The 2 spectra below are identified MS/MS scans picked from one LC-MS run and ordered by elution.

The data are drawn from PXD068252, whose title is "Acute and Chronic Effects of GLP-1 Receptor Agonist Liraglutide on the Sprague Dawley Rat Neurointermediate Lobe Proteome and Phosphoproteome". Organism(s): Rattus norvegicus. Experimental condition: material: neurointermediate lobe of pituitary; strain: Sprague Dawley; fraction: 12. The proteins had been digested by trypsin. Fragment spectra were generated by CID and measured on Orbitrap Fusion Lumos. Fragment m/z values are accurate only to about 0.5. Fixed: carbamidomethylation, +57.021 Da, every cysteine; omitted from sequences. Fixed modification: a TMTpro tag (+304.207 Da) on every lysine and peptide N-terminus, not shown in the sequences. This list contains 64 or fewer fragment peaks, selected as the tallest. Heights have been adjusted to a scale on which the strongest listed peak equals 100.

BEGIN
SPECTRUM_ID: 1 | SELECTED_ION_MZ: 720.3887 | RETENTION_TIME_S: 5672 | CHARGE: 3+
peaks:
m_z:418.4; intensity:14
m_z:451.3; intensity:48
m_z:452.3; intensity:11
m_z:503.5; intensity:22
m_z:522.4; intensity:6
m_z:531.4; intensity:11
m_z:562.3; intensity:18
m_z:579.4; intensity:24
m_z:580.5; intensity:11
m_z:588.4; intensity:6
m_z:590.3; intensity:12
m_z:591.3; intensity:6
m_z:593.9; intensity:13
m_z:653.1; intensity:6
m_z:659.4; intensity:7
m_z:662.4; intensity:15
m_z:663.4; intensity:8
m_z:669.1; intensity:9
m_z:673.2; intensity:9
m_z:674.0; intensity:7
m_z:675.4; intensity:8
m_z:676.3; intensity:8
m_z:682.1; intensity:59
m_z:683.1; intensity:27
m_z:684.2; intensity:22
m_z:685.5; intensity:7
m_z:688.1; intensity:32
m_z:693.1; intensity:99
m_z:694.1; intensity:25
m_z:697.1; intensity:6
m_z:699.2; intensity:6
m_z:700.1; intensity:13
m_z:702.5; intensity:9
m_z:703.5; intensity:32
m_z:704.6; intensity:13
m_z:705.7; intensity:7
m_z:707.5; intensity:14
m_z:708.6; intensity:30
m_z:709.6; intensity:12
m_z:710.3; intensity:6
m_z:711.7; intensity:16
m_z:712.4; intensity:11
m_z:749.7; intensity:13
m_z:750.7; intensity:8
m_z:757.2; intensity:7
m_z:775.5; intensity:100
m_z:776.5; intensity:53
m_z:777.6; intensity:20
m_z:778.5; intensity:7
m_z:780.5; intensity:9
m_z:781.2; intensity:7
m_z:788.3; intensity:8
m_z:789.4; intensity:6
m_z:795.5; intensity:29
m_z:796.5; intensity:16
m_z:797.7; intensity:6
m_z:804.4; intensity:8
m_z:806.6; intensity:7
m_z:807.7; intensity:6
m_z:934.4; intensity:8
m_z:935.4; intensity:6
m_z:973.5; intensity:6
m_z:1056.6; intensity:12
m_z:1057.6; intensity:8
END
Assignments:
451.3	y1+ +K
579.4	y2+ +Q
708.6	y3+ +E
795.5	y4+ +S
503.5	y6++ +PI
593.9	y7++ +T[+79.9663]
693.1	y9++ +PT
749.7	y10++ +L
662.4	b3+ +DEI
775.5	b4+ +L
973.5	b6+ +PT
757.2	y11-H3PO4++
1056.6	b7-H3PO4+
688.1	precursor-H3PO4+++
452.3	y1+ isotope
580.5	y2+ isotope
663.4	b3+ isotope
709.6	y3+ isotope
776.5	b4+ isotope
796.5	y4+ isotope
1057.6	b7-H3PO4+ isotope
Likeliest peptide: DEILPTT[+79.9663]PISEQK
Match probability: 0.90

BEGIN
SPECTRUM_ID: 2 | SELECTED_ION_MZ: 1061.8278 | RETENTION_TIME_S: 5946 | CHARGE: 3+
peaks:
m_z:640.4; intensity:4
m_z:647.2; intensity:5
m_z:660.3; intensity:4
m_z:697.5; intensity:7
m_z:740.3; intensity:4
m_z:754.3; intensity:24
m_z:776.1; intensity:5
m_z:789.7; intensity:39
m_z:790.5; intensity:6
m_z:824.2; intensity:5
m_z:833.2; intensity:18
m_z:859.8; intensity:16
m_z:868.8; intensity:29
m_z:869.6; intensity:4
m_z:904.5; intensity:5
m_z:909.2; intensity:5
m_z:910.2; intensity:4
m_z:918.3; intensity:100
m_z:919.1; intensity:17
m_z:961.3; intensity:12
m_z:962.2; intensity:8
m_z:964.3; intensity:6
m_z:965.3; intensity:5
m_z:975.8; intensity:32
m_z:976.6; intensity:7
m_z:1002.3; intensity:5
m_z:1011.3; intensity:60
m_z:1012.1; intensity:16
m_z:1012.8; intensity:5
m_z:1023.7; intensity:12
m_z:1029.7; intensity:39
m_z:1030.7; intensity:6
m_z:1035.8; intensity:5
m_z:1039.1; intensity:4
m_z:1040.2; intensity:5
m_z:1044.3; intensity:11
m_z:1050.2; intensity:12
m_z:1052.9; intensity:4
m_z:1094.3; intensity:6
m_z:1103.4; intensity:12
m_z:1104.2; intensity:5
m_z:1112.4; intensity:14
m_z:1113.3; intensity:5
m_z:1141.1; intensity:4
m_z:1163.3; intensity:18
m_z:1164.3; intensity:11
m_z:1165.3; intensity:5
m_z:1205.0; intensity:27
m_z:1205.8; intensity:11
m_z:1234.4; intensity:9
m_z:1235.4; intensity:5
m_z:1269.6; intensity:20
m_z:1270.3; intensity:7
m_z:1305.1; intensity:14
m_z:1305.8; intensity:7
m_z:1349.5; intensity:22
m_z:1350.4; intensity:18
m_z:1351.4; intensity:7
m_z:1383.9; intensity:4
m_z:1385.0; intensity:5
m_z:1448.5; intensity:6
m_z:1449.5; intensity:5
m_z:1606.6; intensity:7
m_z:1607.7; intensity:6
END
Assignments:
647.2	y5+
776.1	y6+ +E
961.3	y8+ +GQ
1163.3	y10+ +TT
1234.4	y11+ +A
1349.5	y12+ +D
1448.5	y13+ +V
1606.6	y15+ +SA
1383.9	y23++
1035.8	b4+
640.4	b6++ +ED
697.5	b7++ +N
754.3	b8++ +L
789.7	b9++ +A
833.2	b10++ +S
868.8	b11++ +A
918.3	b12++ +V
975.8	b13++ +D
1011.3	b14++ +A
1112.4	b16++ +TT
1205.0	b18++ +GQ
1269.6	b19++ +E
1305.1	b20++ +A
964.3	y9-H3PO4+
1044.3	y9-H2O+
962.2	y8+ isotope
965.3	y9-H3PO4+ isotope
1164.3	y10+ isotope
1235.4	y11+ isotope
1350.4	y12+ isotope
1449.5	y13+ isotope
1607.7	y15+ isotope
Likeliest peptide: LKGQEDNLASAVDATTGQEACDS[+79.9663]D
Match probability: 0.99